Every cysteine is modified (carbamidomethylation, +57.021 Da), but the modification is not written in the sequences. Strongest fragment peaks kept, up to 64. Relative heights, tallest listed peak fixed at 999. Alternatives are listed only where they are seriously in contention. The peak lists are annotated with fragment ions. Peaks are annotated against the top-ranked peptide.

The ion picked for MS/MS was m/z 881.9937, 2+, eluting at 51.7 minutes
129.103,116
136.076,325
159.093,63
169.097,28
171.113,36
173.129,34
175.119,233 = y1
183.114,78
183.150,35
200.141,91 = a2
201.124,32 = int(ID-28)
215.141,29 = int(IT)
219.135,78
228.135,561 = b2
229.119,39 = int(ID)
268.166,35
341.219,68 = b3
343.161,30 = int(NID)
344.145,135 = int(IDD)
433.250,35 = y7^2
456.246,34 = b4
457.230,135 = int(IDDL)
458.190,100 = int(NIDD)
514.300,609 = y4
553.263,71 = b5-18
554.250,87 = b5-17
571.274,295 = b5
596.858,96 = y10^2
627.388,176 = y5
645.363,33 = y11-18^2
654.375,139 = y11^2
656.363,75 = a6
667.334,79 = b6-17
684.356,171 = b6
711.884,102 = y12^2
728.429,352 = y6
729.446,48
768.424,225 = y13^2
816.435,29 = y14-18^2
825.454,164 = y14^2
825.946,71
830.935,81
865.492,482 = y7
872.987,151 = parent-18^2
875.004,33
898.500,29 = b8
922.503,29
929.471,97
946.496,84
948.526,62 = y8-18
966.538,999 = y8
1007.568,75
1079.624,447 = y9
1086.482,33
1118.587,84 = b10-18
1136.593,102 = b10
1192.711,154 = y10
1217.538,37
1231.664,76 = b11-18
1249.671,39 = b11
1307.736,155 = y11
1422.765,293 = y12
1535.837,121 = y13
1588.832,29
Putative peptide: INIDDLITHTLPLER [99%]
Calculated monoisotopic mass: 1761.9625 Da | Bonds covered: 12 of 14 | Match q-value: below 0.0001

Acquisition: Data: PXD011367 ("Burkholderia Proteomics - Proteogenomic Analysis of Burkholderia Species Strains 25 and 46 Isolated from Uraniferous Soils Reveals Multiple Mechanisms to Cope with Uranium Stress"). Sample source (organism): Burkholderia sp. H5.7(2011). Sample conditions: strain: SRS-46; genome: SAMN08567954; material: cells; treatment: untreated (no uranium); dose: 0 µM uranium; time: 1 day; medium: 4 M medium with 0.04% yeast extract. Cleavage enzyme: trypsin. Acquisition instrument: Q Exactive.